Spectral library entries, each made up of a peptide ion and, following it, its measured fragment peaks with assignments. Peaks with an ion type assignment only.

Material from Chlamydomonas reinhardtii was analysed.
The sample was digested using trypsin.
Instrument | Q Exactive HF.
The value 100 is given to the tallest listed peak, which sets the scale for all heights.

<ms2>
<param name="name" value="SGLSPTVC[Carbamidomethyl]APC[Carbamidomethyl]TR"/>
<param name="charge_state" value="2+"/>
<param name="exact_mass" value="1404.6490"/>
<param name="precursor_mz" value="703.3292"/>
<mass_to_charge>175.119 258.143 345.175 531.244 533.249 604.284 964.430 1061.483</mass_to_charge>
<ab>4.4 2.9 3.8 7.0 8.3 8.0 10.6 100.0</ab>
<ion>"y1" "b3" "b4" "y9 2+" "y4" "y5" "y8" "y9"</ion>
</ms2>
Confidence: 99%

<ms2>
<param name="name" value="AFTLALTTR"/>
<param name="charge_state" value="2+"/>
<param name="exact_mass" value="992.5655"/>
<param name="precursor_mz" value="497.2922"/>
<mass_to_charge>120.081 175.119 191.117 320.157 490.299 561.331 674.417 775.453</mass_to_charge>
<ab>25.1 18.8 9.6 9.1 11.3 75.0 31.9 100.0</ab>
<ion>"imm. F" "y1" "a2" "b3" "y4" "y5" "y6" "y7"</ion>
</ms2>
Confidence: 99%

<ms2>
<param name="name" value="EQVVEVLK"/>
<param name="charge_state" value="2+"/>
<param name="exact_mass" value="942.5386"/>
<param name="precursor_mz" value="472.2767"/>
<mass_to_charge>129.102 147.113 240.098 260.197 328.186 339.166 359.269 427.255 438.239 470.293 488.306 587.379 686.447 797.477</mass_to_charge>
<ab>43.4 25.5 39.5 35.7 47.4 21.2 19.9 25.2 15.6 26.7 87.4 100.0 99.8 18.3</ab>
<ion>"y1-H2O" "y1" "b2-H2O" "y2" "internal VVE" "b3-H2O" "y3" "internal VVEV" "b4-H2O" "y4-H2O" "y4" "y5" "y6" "y7-NH3"</ion>
</ms2>
Confidence: 99%

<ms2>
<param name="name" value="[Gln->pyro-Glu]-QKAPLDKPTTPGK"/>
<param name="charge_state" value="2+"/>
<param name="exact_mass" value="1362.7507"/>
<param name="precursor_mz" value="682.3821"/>
<mass_to_charge>129.103 130.087 147.113 155.081 222.122 240.134 283.176 293.162 301.187 311.171 326.170 454.269 527.302 600.339 728.434 1053.586</mass_to_charge>
<ab>13.2 2.5 6.6 4.5 6.8 16.4 8.9 11.5 56.4 15.8 18.2 16.0 62.6 100.0 36.9 68.0</ab>
<ion>"y1-H2O" "y1-NH3" "y1" "internal PG" "b2-H2O" "b2" "a3" "b3-H2O" "y3" "b3" "internal PLD" "internal PLDK" "y10 2+" "y6" "y7" "y10"</ion>
</ms2>
Confidence: 99%